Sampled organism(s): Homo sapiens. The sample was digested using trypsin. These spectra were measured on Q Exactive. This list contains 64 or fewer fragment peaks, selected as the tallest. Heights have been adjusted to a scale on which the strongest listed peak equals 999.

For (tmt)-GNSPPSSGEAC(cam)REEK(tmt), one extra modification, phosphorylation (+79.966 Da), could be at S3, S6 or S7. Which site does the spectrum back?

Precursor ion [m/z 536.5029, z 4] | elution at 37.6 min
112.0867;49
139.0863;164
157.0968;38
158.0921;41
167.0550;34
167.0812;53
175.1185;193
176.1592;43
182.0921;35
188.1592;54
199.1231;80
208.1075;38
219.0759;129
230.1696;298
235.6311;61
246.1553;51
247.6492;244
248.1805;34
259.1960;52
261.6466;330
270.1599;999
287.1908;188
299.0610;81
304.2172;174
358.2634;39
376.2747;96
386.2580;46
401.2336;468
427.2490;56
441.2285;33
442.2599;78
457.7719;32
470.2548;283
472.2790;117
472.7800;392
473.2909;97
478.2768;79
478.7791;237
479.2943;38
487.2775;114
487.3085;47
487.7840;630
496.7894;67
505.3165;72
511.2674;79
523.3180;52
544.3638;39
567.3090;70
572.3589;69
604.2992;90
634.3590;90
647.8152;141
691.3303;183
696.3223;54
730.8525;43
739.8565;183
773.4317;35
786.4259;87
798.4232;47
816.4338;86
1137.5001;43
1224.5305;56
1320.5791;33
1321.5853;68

The modification lies on S3, hence (tmt)-GNS(ph)PPSSGEAC(cam)REEK(tmt). y10++ at 691.3303 and y11++ at 739.8565 will fit S3 but will not fit S6. There is a fit between y9++ at 647.8152, y10++ at 691.3303 and y11++ at 739.8565 and S3, and none between y9++ at 647.8152, y10++ at 691.3303 and y11++ at 739.8565 and S7.

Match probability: 99%
Peak labels:
112.09 immonium R-NH3
230.17 intact tag
259.20 a1+
287.19 b1+
358.26 y1-H2O+
376.27 y1+
401.23 b2+
470.25 b3-H3PO4+
487.31 y2-H2O+
505.32 y2+
511.27 y6++
567.31 b4-H3PO4+
604.30 y8++
634.36 y3+
647.82 y9++
691.33 y10++
730.85 y11-H2O++
739.86 y11++
773.43 y4-NH3+